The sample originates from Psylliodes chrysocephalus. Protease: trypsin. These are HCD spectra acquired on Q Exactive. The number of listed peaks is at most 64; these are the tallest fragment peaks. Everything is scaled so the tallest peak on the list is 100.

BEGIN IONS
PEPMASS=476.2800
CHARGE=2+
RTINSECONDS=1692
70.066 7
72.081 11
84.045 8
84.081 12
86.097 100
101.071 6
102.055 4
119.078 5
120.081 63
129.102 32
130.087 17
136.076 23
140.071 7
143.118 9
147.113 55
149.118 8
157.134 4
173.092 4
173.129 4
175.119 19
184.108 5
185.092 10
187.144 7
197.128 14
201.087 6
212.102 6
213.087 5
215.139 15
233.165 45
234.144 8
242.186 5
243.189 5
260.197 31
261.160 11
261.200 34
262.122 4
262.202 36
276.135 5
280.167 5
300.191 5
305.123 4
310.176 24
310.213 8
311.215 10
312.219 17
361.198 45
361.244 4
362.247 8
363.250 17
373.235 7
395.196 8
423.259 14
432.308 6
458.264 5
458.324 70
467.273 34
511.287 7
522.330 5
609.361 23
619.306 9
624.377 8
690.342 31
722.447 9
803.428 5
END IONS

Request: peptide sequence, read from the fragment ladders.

At charge 2+, a precursor m/z of 476.2800 gives a neutral mass of 950.545 Da.

y ions in order from the C-terminus, measured from water plus a proton (19.018):
y1 147.113: +128.095 = K
y2 310.176: +163.063 = Y
y3 423.259: +113.083 = L/I
y4 522.330: +99.071 = V
y5 609.361: +87.031 = S
y6 722.447: +113.086 = L/I
Mass difference, last y ion to MH+: 229.11 = a gap that fits Q + T (order open)

What the steps support is [229.11]LSVLYK; they leave the rest open. I and L are not distinguished.

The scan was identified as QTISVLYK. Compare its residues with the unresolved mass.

229.11: QT, 229.106 by calculation
The whole peptide comes to 950.544 Da, against 950.545 measured.

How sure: secure
Fragment assignments: 86.097 [Imm-L/I] | 147.113 [y1] | 467.273 [prec-18^2] | 129.102 [y1-18] | 310.176 [y2] | 609.361 [y5] | 136.076 [Imm-Y] | 130.087 [y1-17] | 423.259 [y3] | 84.081 [Imm-K-17] | 72.081 [Imm-V] | 722.447 [y6] | 624.377 [b6-18] | 84.045 [Imm-Q-17] | 511.287 [b5-18] | 212.102 [b2-18] | 101.071 [a1] | 522.330 [y4] | 213.087 [b2-17] | 300.191 [internal ISV]